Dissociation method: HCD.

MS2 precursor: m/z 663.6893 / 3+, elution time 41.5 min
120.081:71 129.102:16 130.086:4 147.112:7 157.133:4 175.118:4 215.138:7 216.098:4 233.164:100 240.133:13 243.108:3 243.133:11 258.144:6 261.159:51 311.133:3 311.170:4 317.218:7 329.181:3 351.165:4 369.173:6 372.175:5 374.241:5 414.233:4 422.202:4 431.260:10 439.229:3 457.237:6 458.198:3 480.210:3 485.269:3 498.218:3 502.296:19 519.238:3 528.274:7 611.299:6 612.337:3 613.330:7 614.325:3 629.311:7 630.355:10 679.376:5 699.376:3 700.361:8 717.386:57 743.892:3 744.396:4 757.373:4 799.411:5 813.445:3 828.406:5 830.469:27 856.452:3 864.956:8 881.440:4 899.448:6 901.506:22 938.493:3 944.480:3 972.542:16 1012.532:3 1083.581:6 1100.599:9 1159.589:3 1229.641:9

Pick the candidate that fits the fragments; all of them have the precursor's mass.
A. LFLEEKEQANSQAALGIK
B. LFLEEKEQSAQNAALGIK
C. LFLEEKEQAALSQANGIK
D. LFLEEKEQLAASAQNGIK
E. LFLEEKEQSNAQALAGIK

Choice C, LFLEEKEQAALSQANGIK. Number of matched b and y ions: 12 for A, 11 for B, 18 for C, 14 for D and 11 for E.

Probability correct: 99%
Peak assignments:
m/z 147.112: y1
m/z 317.218: y3
m/z 431.260: y4
m/z 502.296: y5
m/z 630.355: y6
m/z 717.386: y7
m/z 830.469: y8
m/z 901.506: y9
m/z 972.542: y10
m/z 1100.599: y11
m/z 1229.641: y12
m/z 679.376: y13^2+
m/z 743.892: y14^2+
m/z 864.956: y16^2+
m/z 938.493: y17^2+
m/z 261.159: b2
m/z 374.241: b3
m/z 1159.589: b10
m/z 129.102: y1-H2O
m/z 130.086: y1-NH3
m/z 414.233: y4-NH3
m/z 613.330: y6-NH3
m/z 699.376: y7-H2O
m/z 700.361: y7-NH3
m/z 813.445: y8-NH3
m/z 1083.581: y11-NH3
m/z 799.411: y15-H2O^2+
m/z 485.269: b4-H2O
m/z 828.406: b15-NH3^2+
m/z 233.164: a2
m/z 215.138: int LE-CO
m/z 216.098: int SQ
m/z 240.133: int EK-H2O
m/z 243.108: int ANG
m/z 243.133: int LE
m/z 258.144: int EK
m/z 311.170: int LSQ-H2O
m/z 329.181: int LSQ
m/z 372.175: int LEE
m/z 457.237: int KEQA
m/z 120.081: immonium F
m/z 744.396: y14^2+ M+1